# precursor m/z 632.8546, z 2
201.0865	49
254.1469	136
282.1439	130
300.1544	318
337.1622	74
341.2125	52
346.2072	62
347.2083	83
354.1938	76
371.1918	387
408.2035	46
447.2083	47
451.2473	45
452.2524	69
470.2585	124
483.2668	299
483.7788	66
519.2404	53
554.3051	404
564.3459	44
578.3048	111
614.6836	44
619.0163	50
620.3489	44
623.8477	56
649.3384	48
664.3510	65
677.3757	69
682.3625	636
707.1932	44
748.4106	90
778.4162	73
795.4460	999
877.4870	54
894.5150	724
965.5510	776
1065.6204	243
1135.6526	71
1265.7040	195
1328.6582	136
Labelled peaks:
* 346.2072 = y3
* 483.2668 = y4
* 554.3051 = y5
* 682.3625 = y6
* 795.4460 = y7
* 894.5150 = y8
* 965.5510 = y9
* 1135.6526 = y11
* 201.0865 = b2
* 300.1544 = b3
* 371.1918 = b4
* 470.2585 = b5
* 778.4162 = y7-NH3
* 877.4870 = y8-NH3
* 282.1439 = b3-H2O
* 452.2524 = b5-H2O
* 451.2473 = b9-H2O^2
* 623.8477 = prec-H2O^2
* 337.1622 = internal-QAH
Candidate sequences: {"EAVAVLQAHQAK": "99%"}
Molecular formula: C55H93N17O17
Monoisotopic mass: 1263.6935 Da
Intensity explained: 75%
Backbone bonds with an ion: 9 of 11
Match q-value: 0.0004
Source protein: Polyadenylate-binding protein 1 (Pabpc1, P29341)
Position in protein: 609-620
Organism: Mus musculus
Precursor neutral mass: 1263.695 Da
Stretches of unproven order: Q10-K12

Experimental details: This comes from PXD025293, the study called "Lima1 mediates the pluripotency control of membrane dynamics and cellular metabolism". Species of origin: Mus musculus. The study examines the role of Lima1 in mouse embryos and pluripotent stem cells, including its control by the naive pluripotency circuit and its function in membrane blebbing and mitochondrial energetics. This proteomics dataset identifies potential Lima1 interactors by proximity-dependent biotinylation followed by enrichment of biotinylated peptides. Digestion of the proteins employed trypsin. Measured on timsTOF Pro. Fragment m/z values are singly charged equivalents where a charge could be assigned, and as recorded otherwise.